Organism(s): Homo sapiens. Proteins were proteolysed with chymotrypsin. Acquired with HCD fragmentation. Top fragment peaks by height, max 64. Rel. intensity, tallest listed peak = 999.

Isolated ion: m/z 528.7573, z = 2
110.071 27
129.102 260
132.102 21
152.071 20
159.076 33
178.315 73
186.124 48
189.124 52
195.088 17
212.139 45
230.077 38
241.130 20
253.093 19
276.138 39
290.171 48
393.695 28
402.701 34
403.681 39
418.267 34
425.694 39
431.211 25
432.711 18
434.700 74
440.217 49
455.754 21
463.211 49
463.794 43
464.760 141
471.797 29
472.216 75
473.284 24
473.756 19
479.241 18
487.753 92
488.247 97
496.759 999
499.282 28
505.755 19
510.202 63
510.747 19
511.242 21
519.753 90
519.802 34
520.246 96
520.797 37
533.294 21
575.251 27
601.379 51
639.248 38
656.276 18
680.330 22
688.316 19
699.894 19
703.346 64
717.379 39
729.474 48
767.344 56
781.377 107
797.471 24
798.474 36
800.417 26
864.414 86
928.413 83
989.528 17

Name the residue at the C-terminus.
Leucine or isoleucine (L/I)

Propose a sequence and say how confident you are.
KM(ox)TM(ox)DKTGL (high, 99%)

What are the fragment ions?
mz,ion
132.102,y1
189.124,y2
290.171,y3
418.267,y4
533.294,y5
680.330,y6
781.377,y7
928.413,y8
276.138,b2
639.248,b5
767.344,b6
434.700,b7++
463.211,b8++
717.379,y7-CH4SO
864.414,y8-CH4SO
212.139,b2-CH4SO
575.251,b5-CH4SO
703.346,b6-CH4SO
425.694,b7-H2O++
496.759,prec-CH4SO++
519.753,prec-H2O++
520.246,prec-NH3++

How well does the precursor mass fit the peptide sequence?
Computed m/z 528.7568, giving +0.9 ppm error.

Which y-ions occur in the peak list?
y1, y2, y3, y4, y5, y6, y7 and y8.

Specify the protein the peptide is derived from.
Inter-alpha-trypsin inhibitor heavy chain H4 (ITIH4, Q14624), residues 826 to 834.

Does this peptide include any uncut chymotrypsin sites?
No, none.